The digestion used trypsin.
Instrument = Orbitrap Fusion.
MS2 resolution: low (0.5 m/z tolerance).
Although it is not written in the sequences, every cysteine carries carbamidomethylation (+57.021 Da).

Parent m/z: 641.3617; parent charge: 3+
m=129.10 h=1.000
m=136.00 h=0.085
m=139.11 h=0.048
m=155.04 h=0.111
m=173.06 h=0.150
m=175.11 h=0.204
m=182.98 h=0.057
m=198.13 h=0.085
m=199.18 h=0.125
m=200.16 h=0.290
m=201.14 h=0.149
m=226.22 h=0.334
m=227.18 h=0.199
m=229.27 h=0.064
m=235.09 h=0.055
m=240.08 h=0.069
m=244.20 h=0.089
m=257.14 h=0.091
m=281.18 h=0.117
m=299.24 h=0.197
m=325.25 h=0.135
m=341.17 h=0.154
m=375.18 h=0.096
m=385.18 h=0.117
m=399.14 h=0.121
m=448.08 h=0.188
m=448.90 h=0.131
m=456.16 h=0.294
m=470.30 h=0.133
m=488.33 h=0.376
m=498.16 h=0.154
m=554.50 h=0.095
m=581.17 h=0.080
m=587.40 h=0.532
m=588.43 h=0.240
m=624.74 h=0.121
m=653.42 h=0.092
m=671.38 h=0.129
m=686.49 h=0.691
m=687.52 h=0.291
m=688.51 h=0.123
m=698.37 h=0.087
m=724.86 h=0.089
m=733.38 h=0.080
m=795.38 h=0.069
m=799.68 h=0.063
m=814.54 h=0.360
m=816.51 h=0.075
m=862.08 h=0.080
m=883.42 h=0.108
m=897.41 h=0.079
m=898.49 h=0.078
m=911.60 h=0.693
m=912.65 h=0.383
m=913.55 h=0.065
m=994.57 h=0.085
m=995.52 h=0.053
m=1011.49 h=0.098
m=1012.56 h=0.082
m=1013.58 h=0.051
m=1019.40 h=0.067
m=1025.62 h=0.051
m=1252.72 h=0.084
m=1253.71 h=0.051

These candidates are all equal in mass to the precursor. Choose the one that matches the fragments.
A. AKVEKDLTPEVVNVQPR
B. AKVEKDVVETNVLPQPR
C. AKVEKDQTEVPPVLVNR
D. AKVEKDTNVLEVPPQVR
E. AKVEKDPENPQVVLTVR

Answer: E
b and y ions matched in the spectrum: 6 for A, 5 for B, 6 for C, 6 for D and 19 for E.

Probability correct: 0.99
Fragment matches: y1 (175.11), y3 (375.18), y4 (488.33), y5 (587.40), y6 (686.49), y7 (814.54), y8 (911.60), y8 2+ (456.16), y9 (1025.62), y15 2+ (862.08), b2 (200.16), b3 (299.24), b6 (671.38), b8 (897.41), b9 (1011.49), y2-NH3 (257.14), y4-H2O (470.30), b3-H2O (281.18), b6-H2O (653.42), y5 iso1 (588.43), y6 iso1 (687.52), y8 iso1 (912.65)